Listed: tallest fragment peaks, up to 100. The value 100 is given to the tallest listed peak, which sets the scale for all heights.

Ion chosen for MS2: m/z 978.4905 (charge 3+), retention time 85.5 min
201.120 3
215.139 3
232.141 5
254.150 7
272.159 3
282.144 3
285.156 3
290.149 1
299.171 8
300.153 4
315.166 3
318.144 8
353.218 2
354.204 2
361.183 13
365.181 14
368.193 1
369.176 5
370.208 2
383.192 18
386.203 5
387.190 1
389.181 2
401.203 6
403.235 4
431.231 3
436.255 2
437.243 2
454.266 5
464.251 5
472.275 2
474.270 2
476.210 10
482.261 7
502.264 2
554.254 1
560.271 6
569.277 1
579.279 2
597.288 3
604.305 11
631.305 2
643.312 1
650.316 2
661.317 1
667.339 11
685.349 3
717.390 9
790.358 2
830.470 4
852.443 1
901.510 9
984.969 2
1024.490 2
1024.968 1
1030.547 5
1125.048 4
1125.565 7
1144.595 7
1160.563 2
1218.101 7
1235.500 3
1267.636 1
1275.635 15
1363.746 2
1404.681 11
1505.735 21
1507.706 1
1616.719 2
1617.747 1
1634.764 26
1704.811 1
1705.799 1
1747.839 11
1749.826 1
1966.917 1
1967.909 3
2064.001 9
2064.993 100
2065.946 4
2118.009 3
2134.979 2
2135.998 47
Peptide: EGITVNAIAPGYIETEMNEALLKDEGR - 99%
Chemical formula: C126H205N33O45S
Theoretical neutral mass: 2932.4488 Da
Mass error: +0.3 ppm
Explained intensity: 78%
Bond coverage: 21 of 26
From protein: Ketoreductase domain-containing protein (SMACR_06813, A0A8S8ZPS9)
Species: Sordaria macrospora
Observed mass: 2932.450 Da
Residues whose order the peaks leave open: E1-I3, V5-N6, G11-Y12, G26-R27
Labelled peaks:
- IT internal, 215.14
- y2, 232.14
- a3, 272.16
- b3-18, 282.14
- VNA internal, 285.16
- NAI internal, 299.17
- b3, 300.15
- TVN internal, 315.17
- PGY internal, 318.14
- AIAP internal, 353.22
- y3, 361.18
- NAIA internal, 370.21
- b4-18, 383.19
- TVNA internal, 386.20
- APGY internal, 389.18
- b4, 401.20
- PGYI internal, 431.23
- y4, 476.21
- b5-18, 482.26
- PGYIE internal, 560.27
- b6-17, 597.29
- y5, 604.31
- PGYIET internal, 661.32
- b7-18, 667.34
- b7, 685.35
- y6, 717.39
- y7, 830.47
- b9-17, 852.44
- y8, 901.51
- y18-17^2+, 1024.49
- y9, 1030.55
- y20^2+, 1125.05
- y10, 1144.60
- y21^2+, 1160.56
- y11, 1275.64
- y12, 1404.68
- y13, 1505.74
- y14-17, 1617.75
- y14, 1634.76
- y15, 1747.84
- y17, 1967.91
- y18, 2064.99
- y19-18, 2118.01
- y19, 2136.00

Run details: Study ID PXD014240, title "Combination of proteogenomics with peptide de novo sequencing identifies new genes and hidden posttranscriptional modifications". The sample was taken from Sordaria macrospora. Experimental condition: strain: R19027 (wild type); genotype: wild type; genome: PRJNA391581; material: mycelium; time: 7 days; medium: BMM liquid medium; method: trypsin digestion, pH 8. The digest was prepared with trypsin.